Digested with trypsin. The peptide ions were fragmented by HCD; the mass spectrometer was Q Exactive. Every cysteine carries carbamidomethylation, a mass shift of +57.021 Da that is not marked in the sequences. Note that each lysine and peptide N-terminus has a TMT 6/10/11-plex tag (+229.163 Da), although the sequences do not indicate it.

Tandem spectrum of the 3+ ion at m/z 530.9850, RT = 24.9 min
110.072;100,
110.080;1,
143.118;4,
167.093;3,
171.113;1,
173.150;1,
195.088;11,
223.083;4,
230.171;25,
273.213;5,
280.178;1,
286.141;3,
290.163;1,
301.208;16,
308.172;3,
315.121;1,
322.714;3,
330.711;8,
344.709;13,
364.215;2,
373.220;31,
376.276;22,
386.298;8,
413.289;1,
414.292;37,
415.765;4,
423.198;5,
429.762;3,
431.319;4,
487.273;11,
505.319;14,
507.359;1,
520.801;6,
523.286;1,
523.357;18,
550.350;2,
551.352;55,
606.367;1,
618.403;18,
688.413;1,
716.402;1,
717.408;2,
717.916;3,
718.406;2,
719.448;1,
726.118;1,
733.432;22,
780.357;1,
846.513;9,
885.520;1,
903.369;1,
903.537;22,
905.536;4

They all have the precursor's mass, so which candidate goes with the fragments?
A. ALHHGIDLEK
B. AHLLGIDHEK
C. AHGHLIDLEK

It's A: ALHHGIDLEK.

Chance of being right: 0.99
Peak identities: 110.072: immonium H, 143.118: GI-CO internal, 167.093: HG-CO internal, 171.113: GI internal, 195.088: HG internal, 230.171: whole tag, 273.213: a1, 286.141: GID internal, 301.208: b1, 308.172: HGI internal, 344.709: b4^2, 364.215: b5-H2O^2, 373.220: b5^2, 376.276: y1, 386.298: a2, 414.292: b2, 423.198: HGID internal, 429.762: b6^2, 487.273: b7^2, 505.319: y2, 520.801: y7^2, 523.357: a3, 551.352: b3, 618.403: y3, 688.413: b4, 716.402: y4-NH3, 733.432: y4, 846.513: y5, 885.520: y6-H2O, 903.537: y6